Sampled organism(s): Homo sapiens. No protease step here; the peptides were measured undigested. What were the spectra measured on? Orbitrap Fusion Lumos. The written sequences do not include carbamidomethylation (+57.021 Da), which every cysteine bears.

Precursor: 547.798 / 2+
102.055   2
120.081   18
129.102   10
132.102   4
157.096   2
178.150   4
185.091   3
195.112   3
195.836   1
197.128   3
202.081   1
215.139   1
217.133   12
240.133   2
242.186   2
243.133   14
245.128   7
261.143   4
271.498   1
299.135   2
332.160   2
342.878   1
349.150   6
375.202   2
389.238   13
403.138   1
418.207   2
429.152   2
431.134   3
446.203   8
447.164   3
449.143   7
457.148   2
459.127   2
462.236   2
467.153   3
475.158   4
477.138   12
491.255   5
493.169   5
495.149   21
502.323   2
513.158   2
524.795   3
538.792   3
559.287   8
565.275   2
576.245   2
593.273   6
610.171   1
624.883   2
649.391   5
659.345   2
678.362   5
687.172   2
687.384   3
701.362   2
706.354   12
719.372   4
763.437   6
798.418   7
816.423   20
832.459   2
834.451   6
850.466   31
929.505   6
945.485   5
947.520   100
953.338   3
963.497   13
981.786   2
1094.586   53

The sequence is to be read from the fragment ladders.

Precursor: m/z 547.798; charge: 2+; neutral mass: 1093.581 Da.

In the y series, reading runs from the C-terminus and begins at water plus a proton (19.018):
y1 132.102: +113.084 = L/I
y2 261.143: +129.041 = E
y3 389.238: +128.095 = K
y4 502.323: +113.085 = L/I
y5 649.391: +147.068 = F
y6 763.437: +114.046 = N
y7 850.466: +87.029 = S
y8 947.520: +97.054 = P
Delta (MH+ - last y): 147.07 = F

b series, N-terminal end first, starting from the mass of a proton (1.007):
b2 245.128: +244.121 = a mass that would fit F + P, or L/I + M
b3 332.160: +87.032 = S
b4 446.203: +114.043 = N
b5 593.273: +147.070 = F
b6 706.354: +113.081 = L/I
b7 834.451: +128.097 = K
b8 963.497: +129.046 = E
Subtracting water and the last b ion from MH+: 113.08 = L/I

This spectrum was matched to FPSNFIKEL, which has a computed mass of 1093.581 Da. The mass differences alone cannot distinguish L from I.

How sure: secure
Matched peaks: 102.055 immonium E; 120.081 immonium F; 132.102 y1; 157.096 internal-PS-28; 185.091 internal-PS; 202.081 internal-SN; 217.133 a2; 242.186 internal-IK; 243.133 y2-18; 245.128 b2; 261.143 y2; 299.135 internal-PSN; 332.160 b3; 349.150 internal-SNF; 375.202 internal-NFI; 389.238 y3; 418.207 a4; 446.203 b4; 462.236 internal-SNFI; 502.323 y4; 538.792 precursor-18^2; 559.287 internal-PSNFI; 565.275 a5; 576.245 b5-17; 593.273 b5; 649.391 y5; 678.362 a6; 687.384 internal-PSNFIK; 706.354 b6; 763.437 y6; 832.459 y7-18; 834.451 b7; 850.466 y7; 929.505 y8-18; 945.485 b8-18; 947.520 y8; 963.497 b8; 1094.586 precursor